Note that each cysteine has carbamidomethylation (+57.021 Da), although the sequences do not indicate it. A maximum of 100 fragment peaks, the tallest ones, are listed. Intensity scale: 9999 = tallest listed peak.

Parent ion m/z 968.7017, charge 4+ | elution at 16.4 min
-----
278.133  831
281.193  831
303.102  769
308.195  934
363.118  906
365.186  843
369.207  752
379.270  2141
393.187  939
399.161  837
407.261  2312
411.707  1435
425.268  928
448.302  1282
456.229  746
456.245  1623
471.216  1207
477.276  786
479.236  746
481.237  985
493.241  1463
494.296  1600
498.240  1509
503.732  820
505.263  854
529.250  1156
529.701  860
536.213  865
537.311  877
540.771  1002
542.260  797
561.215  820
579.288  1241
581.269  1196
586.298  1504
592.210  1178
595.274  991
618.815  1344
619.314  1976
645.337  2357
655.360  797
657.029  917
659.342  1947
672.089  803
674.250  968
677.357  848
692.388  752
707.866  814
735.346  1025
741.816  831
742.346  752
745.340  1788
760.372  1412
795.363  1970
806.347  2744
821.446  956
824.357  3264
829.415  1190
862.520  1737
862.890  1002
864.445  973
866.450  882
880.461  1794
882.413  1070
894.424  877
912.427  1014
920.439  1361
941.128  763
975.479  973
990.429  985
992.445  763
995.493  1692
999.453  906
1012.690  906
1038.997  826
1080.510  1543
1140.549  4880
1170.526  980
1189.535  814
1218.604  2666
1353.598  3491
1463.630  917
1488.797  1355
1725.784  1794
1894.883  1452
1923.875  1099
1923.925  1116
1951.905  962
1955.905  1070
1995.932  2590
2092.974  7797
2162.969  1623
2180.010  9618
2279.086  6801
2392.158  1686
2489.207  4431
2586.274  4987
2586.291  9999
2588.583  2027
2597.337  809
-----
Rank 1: SKNAEM[+15.9949]FPS[+79.9663]PTPPLVSPTAVIEEENDDSVREFSR
Estimated confidence: moderate, 70%
Other candidates: SKNAEM[+15.9949]FPSPT[+79.9663]PPLVSPTAVIEEENDDSVREFSR (very low, 20%); S[+79.9663]KNAEM[+15.9949]FPSPTPPLVSPTAVIEEENDDSVREFSR (very low, 10%)
Source protein: Protein SRL3 (SRL3, P36167)
Location: 90-123
Taxon: Saccharomyces cerevisiae
Measured neutral mass: 3870.778 Da
Annotated peaks under the best match: y19+ = 2180.010; y18+ = 2092.974; y20+ = 2279.086; y23+ = 2586.274; y22+ = 2489.207; y11+ = 1353.598; b7+ = 824.357; y13++ = 806.347; y17+ = 1995.932; y7+ = 880.461; y8+ = 995.493; y21+ = 2392.158; y19-NH3+ = 2162.969; internal PPLVS = 494.296; y8++ = 498.240; y16+ = 1894.883; y20+++ = 760.372; y15++ = 912.427; y14++ = 862.890; b9-H3PO4+ = 990.429; internal PPL = 308.195; y12++ = 741.816

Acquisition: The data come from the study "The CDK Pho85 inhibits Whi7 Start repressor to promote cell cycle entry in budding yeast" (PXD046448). The analysed material came from Saccharomyces cerevisiae. Conditions of this sample: genotype: wild type; method: TiO2 phospho enrichment, timsTOF Flex ddaPASEF. Enzyme used for proteolysis: trypsin.